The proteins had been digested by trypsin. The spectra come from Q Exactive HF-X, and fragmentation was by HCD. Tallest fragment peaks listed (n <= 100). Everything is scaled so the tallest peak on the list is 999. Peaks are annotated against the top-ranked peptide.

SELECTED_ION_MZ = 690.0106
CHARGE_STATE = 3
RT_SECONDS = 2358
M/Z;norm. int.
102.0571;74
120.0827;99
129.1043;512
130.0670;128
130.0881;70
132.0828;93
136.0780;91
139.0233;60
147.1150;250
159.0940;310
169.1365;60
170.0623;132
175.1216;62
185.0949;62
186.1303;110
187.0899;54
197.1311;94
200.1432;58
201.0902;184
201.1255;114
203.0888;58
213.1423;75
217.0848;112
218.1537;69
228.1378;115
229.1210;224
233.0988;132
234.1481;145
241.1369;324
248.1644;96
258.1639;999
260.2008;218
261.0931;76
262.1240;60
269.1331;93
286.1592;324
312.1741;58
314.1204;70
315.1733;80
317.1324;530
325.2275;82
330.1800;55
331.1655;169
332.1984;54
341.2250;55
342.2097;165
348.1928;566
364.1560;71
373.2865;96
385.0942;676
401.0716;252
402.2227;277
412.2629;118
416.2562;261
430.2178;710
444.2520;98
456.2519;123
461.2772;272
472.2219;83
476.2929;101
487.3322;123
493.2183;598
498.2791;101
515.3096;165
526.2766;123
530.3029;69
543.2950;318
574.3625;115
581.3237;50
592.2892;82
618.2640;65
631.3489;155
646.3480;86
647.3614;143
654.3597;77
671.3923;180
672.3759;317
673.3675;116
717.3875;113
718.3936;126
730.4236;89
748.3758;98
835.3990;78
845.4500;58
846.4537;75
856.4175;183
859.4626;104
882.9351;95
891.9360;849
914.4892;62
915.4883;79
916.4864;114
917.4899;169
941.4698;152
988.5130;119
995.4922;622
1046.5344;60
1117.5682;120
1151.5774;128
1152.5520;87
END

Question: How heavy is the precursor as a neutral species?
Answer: Result 2067.010 Da; calc: (m/z − 1.00728) × 3.

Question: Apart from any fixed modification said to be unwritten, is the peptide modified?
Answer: Negative.

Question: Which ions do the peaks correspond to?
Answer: 102.0571 Imm-E, 129.1043 y1-H2O, 130.0881 y1-NH3, 136.0780 Imm-Y, 147.1150 y1, 159.0940 Imm-W, 248.1644 y2, 258.1639 a2, 286.1592 b2, 315.1733 int(VTN), 416.2562 y4, 530.3029 y5, 631.3489 y6, 730.4236 y7, 748.3758 y13²⁺, 856.4175 y15²⁺, 859.4626 y8, 882.9351 y16-H2O²⁺, 891.9360 y16²⁺, 941.4698 y17²⁺, 988.5130 y9, 1151.5774 y10

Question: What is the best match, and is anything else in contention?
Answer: WVASETDKYEEVTNPATK (99%)
Probable co-eluting peptide: EMAEAQAALDAEK/2 at m/z 688.83, with 261.0931 b2, 646.3480 y6, 717.3875 y7, 845.4500 y8, 916.4864 y9